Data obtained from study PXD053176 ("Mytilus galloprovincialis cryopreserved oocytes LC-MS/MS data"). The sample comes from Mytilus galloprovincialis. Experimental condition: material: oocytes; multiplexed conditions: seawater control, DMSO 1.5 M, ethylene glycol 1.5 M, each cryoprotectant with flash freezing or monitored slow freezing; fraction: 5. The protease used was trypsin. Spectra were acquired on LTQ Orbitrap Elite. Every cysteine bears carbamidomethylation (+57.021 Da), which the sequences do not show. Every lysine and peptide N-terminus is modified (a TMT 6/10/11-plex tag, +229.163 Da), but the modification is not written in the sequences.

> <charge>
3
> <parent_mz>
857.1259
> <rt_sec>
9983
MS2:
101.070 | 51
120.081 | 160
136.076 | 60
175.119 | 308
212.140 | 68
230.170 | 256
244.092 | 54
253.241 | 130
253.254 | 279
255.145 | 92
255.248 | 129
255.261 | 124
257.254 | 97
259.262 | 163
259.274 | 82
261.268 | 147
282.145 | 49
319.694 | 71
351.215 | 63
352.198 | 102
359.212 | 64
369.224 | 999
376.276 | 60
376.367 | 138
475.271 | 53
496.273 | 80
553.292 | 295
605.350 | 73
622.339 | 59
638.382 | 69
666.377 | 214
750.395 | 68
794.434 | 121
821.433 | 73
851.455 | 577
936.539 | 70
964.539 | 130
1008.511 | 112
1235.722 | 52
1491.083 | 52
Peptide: EHGLQGILAQDAVYTIFDPPR
ID confidence: very strong, 99%
Cleavages seen: 10 of 20
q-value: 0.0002
Labelled peaks: 101.070 = immonium Q | 120.081 = immonium F | 136.076 = immonium Y | 175.119 = y1 | 230.170 = cleaved tag | 244.092 = int QD | 255.145 = y2-17 | 351.215 = y3-18 | 352.198 = y3-17 | 359.212 = b1 | 369.224 = y3 | 496.273 = b2 | 553.292 = b3 | 638.382 = a4 | 666.377 = b4 | 794.434 = b5 | 851.455 = b6 | 936.539 = a7 | 964.539 = b7 | 1008.511 = y8